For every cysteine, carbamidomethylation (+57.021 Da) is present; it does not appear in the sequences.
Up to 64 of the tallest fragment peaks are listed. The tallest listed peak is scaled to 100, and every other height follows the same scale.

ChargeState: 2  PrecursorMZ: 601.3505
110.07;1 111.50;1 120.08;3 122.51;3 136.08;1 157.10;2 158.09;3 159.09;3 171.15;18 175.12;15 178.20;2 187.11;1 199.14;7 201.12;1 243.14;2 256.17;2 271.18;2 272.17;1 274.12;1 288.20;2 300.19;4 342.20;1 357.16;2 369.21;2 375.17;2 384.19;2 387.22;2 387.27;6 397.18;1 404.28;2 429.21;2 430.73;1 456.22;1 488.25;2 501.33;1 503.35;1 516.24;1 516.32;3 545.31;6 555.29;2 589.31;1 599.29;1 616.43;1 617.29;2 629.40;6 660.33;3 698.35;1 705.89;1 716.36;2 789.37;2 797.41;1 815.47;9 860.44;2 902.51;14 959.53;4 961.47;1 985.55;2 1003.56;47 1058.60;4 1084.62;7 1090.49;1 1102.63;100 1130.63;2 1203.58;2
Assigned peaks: y1-NH3 (158.09), immonium W (159.09), a2 (171.15), y1 (175.12), b2 (199.14), internal-VT (201.12), internal-LE (243.14), y2-NH3 (271.18), internal-SW (274.12), y2 (288.20), b3 (300.19), internal-LEV (342.20), internal-TSW-H2O (357.16), b4-H2O (369.21), internal-TSW (375.17), y3 (387.27), internal-WLE (429.21), internal-TSWL (488.25), y4 (516.32), b5-H2O (555.29), y5 (629.40), y6 (815.47), y7 (902.51), y8-H2O (985.55), y8 (1003.56), y9-H2O (1084.62), y9 (1102.63)
Shortlist:
* [Dimethyl]-AVTSWLEVLR | probable, 90%
Monoisotopic mass: 1200.6867 Da
Share of listed intensity explained: 79%
Protein's organism: Mus musculus
Precursor neutral mass: 1200.686 Da

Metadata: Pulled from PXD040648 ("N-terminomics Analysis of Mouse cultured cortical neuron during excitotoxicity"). This one is from Mus musculus. The sample: strain: C57BL/6; material: primary cortical neurons (embryonic, 7 days in vitro); medium: neurobasal medium with B27; extract: N-terminal peptide enrichment (TAILS); fraction: fraction 2. The peptides come from proteins digested with trypsin. Fragmentation: HCD; instrument: LTQ Orbitrap.